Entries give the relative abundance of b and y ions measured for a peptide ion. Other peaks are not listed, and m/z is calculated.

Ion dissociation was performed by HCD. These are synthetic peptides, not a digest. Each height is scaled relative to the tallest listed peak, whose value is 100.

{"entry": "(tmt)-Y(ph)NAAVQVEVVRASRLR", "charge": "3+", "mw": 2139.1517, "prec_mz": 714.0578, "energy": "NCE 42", "mz_values": [175.119,288.203,301.690,429.275,444.304,473.200,478.809,531.336,543.331,587.243,602.373,656.894,658.280,706.428,729.317,741.947,758.474,769.900,777.465,828.385,834.487,848.935,956.444,983.527,1055.512,1184.555], "intensity_values": [69.0,21.0,2.0,5.0,5.0,20.0,15.0,5.0,5.0,32.0,9.0,3.0,63.0,6.0,100.0,3.0,4.0,4.0,3.0,53.0,4.0,3.0,25.0,8.0,5.0,8.0], "ann": ["y1","y2","y5 2+","y7 2+","y3","b1","y8 2+","y4","y9 2+","b2","y5","y11 2+","b3","y12 2+","b4","y13 2+","y6","b11 2+","y14 2+","b5","y15 2+","b13 2+","b6","b15 2+","b7","b8"]}

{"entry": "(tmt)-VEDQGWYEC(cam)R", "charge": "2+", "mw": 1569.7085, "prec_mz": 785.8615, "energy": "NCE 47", "mz_values": [175.119,329.239,335.150,407.171,458.281,464.192,573.308,627.255,701.367,758.388,813.335,870.356,944.468,998.415,1113.442], "intensity_values": [86.0,67.0,100.0,8.0,39.0,8.0,92.0,7.0,28.0,44.0,3.0,6.0,4.0,13.0,2.0], "ann": ["y1","b1","y2","y5 2+","b2","y3","b3","y4","b4","b5","y5","y6","b6","y7","y8"]}

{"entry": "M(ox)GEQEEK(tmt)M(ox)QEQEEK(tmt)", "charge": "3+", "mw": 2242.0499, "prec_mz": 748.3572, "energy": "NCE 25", "mz_values": [205.064,334.107,376.276,381.713,462.165,505.318,510.264,539.258,583.782,591.208,612.776,634.361,676.805,720.250,741.326,762.419,805.355,826.932,869.877,891.462,955.482,1019.521,1048.515,1166.556,1224.544], "intensity_values": [17.0,19.0,17.0,5.0,8.0,39.0,5.0,15.0,8.0,13.0,15.0,46.0,27.0,8.0,44.0,100.0,23.0,37.0,17.0,70.0,32.0,13.0,6.0,9.0,6.0], "ann": ["b2","b3","y1","y4 2+","b4","y2","y6 2+","b7 2+","y7 2+","b5","b8 2+","y3","b9 2+","b6","b10 2+","y4","b11 2+","y9 2+","b12 2+","y5","y11 2+","y6","y13 2+","y7","b8"]}

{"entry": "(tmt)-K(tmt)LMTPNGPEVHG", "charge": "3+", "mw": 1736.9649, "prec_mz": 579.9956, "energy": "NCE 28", "mz_values": [213.098,294.218,312.167,350.760,403.693,416.280,466.804,515.330,572.352,587.428,595.283,600.862,649.389,713.910,763.444,806.379,831.553,907.427,932.600], "intensity_values": [52.0,4.0,11.0,4.0,2.0,8.0,15.0,1.0,15.0,1.0,3.0,27.0,2.0,100.0,64.0,4.0,2.0,1.0,5.0], "ann": ["y2","b1 2+","y3","b2 2+","y8 2+","b3 2+","b4 2+","b5 2+","b6 2+","b1","y6","b7 2+","b8 2+","b9 2+","b10 2+","y8","b3","y9","b4"]}

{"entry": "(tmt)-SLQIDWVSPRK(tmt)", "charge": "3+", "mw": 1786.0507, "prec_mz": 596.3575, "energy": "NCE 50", "mz_values": [315.218,317.202,358.734,376.276,408.269,430.286,501.308,558.345,629.430,671.429,716.462,786.456,815.530,972.535,1001.609,1116.636,1229.720], "intensity_values": [6.0,82.0,3.0,61.0,2.0,69.0,11.0,100.0,7.0,14.0,6.0,91.0,5.0,4.0,10.0,4.0,2.0], "ann": ["y3 2+","b1","y4 2+","y1","y5 2+","b2","y6 2+","b3","y3","b4","y4","b5","y5","b6","y6","y7","y8"]}

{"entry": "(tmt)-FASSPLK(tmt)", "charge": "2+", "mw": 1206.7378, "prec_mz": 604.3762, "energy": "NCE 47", "mz_values": [376.276,377.239,448.276,489.360,535.308,586.413,622.340,673.445,760.477,831.514], "intensity_values": [100.0,92.0,61.0,16.0,56.0,69.0,37.0,18.0,11.0,10.0], "ann": ["y1","b1","b2","y2","b3","y3","b4","y4","y5","y6"]}

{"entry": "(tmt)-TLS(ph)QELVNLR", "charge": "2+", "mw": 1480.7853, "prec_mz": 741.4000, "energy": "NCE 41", "mz_values": [175.119,288.203,307.703,331.218,402.246,444.302,501.314,614.398,743.441,868.401,871.500], "intensity_values": [100.0,22.0,3.0,69.0,18.0,26.0,21.0,27.0,14.0,3.0,5.0], "ann": ["y1","y2","y5 2+","b1","y3","b2","y4","y5","y6","b5","y7"]}

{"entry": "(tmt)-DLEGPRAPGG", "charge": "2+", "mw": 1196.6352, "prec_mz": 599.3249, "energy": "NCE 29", "mz_values": [230.114,301.151,345.197,449.253,458.281,484.772,554.305,561.809,587.324,611.326,644.345,740.369,853.453], "intensity_values": [56.0,12.0,56.0,74.0,17.0,44.0,11.0,10.0,87.0,100.0,16.0,15.0,44.0], "ann": ["y3","y4","b1","b6 2+","b2","b7 2+","y6","b9 2+","b3","y7","b4","y8","y9"]}

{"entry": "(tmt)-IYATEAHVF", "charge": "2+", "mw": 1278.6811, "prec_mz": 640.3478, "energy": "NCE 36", "mz_values": [166.086,265.155,343.254,402.214,506.318,508.274,557.808,577.355,678.402,807.445,878.482,1015.541], "intensity_values": [1.0,2.0,8.0,2.0,7.0,12.0,2.0,11.0,13.0,70.0,100.0,1.0], "ann": ["y1","y2","b1","y3","b2","b7 2+","b8 2+","b3","b4","b5","b6","b7"]}

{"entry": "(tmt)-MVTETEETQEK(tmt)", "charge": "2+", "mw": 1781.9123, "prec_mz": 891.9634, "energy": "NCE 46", "mz_values": [361.211,376.276,460.279,505.318,561.327,633.377,690.369,734.425,791.417,863.467,920.460,1049.502], "intensity_values": [100.0,25.0,38.0,12.0,19.0,4.0,24.0,6.0,10.0,2.0,9.0,5.0], "ann": ["b1","y1","b2","y2","b3","y3","b4","y4","b5","y5","b6","b7"]}

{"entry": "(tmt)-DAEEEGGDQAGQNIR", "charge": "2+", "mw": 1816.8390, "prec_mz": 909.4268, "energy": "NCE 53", "mz_values": [175.119,288.203,345.197,402.246,416.234,530.305,545.277,587.326,658.363,674.319,786.422,803.362,860.383,917.405,1032.432], "intensity_values": [60.0,12.0,100.0,3.0,28.0,1.0,29.0,2.0,2.0,20.0,5.0,8.0,4.0,3.0,6.0], "ann": ["y1","y2","b1","y3","b2","y4","b3","y5","y6","b4","y7","b5","b6","b7","b8"]}

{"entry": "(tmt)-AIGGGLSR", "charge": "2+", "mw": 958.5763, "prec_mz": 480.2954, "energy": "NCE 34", "mz_values": [175.119,262.151,301.207,414.291,489.278,528.334,546.299,585.356,659.383,698.440,785.472], "intensity_values": [100.0,9.0,58.0,29.0,9.0,10.0,45.0,74.0,46.0,63.0,43.0], "ann": ["y1","y2","b1","b2","y5","b4","y6","b5","y7","b6","b7"]}

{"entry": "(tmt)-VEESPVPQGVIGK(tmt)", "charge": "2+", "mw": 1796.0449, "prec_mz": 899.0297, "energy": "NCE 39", "mz_values": [329.239,376.276,433.297,458.281,464.295,546.381,587.324,645.450,674.356,702.471,771.409,830.530,870.477,927.582,1026.651,1095.588,1123.704,1152.610,1210.736,1251.678,1339.778,1364.762,1468.821], "intensity_values": [46.0,28.0,85.0,51.0,6.0,51.0,63.0,9.0,60.0,33.0,21.0,6.0,65.0,100.0,4.0,6.0,13.0,5.0,6.0,6.0,3.0,3.0,2.0], "ann": ["b1","y1","y2","b2","y7 2+","y3","b3","y4","b4","y5","b5","y6","b6","y7","y8","b8","y9","b9","y10","b10","y11","b11","y12"]}